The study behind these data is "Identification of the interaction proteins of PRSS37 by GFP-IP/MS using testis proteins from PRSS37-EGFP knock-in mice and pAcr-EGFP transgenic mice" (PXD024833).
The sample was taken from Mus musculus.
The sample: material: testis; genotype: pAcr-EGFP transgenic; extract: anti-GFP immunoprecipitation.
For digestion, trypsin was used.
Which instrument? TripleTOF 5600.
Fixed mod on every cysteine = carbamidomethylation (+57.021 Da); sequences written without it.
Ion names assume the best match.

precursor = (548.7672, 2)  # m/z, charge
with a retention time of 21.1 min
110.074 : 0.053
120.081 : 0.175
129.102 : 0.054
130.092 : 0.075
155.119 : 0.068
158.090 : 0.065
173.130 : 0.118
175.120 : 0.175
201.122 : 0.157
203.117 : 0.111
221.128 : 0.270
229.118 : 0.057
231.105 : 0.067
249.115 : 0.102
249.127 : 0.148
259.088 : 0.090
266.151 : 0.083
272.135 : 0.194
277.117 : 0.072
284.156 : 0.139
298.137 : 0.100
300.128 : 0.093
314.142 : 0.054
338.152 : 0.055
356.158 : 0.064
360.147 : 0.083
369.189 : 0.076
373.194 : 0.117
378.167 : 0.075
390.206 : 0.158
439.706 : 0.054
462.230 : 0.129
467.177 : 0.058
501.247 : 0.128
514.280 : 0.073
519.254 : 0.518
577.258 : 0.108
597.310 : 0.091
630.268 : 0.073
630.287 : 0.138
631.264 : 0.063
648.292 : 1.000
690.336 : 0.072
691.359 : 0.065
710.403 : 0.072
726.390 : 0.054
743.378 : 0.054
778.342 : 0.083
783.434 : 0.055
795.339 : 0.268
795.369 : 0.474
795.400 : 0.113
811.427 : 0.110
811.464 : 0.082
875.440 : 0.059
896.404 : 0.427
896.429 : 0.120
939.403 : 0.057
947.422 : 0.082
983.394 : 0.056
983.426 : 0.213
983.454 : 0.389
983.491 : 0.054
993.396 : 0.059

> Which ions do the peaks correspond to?
y1: 175.120
y3: 390.206
y4: 519.254
y5: 648.292
y6: 795.369
y7: 896.404
y8: 983.454
b2: 201.122
y1-NH3: 158.090
y2-NH3: 272.135
y4-H2O: 501.247
y5-H2O: 630.287
y5-NH3: 631.264
y6-NH3: 778.342
y7-H2O++: 439.706
b3-H2O: 284.156
a2: 173.130
FE internal: 277.117
TFE internal: 378.167
F immonium: 120.081

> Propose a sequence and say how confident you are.
LSTFEETNR
Match confidence: near certain, 99%

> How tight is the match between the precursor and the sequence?
That is an error of +0.2 ppm, since the calculated m/z is 548.7671.